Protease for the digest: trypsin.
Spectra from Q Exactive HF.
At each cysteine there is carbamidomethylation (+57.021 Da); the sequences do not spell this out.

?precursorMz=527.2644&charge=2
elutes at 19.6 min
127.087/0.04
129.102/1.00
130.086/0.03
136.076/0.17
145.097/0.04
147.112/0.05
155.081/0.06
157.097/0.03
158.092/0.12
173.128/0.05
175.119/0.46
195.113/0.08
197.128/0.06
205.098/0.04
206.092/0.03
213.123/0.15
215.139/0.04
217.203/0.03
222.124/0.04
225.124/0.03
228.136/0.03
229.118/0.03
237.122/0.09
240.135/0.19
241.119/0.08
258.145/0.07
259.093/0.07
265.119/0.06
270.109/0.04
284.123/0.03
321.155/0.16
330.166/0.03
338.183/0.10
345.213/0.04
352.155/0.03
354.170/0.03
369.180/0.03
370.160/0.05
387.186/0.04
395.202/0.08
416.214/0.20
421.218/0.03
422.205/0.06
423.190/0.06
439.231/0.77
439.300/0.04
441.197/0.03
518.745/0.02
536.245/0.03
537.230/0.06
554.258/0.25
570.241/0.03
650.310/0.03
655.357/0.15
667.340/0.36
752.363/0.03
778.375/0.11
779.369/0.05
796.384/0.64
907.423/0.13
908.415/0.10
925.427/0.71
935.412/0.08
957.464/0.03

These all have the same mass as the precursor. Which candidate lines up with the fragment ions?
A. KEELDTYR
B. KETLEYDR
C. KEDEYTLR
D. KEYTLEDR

Choice A (KEELDTYR). For the b and y ions, the match counts are 9 for A, 4 for B, 4 for C and 4 for D.

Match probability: 99%
Assignments:
136.076: imm Y
158.092: y1-NH3
175.119: y1
229.118: internal-LD
237.122: internal-TY-CO
240.135: b2-H2O
241.119: b2-NH3
258.145: b2
259.093: internal-EE
265.119: internal-TY
321.155: y2-NH3
330.166: internal-LDT
338.183: y2
369.180: b3-H2O
370.160: b3-NH3
387.186: b3
421.218: y3-H2O
422.205: y3-NH3
439.231: y3
536.245: y4-H2O
537.230: y4-NH3
554.258: y4
650.310: y5-NH3
667.340: y5
778.375: y6-H2O
796.384: y6
907.423: y7-H2O
925.427: y7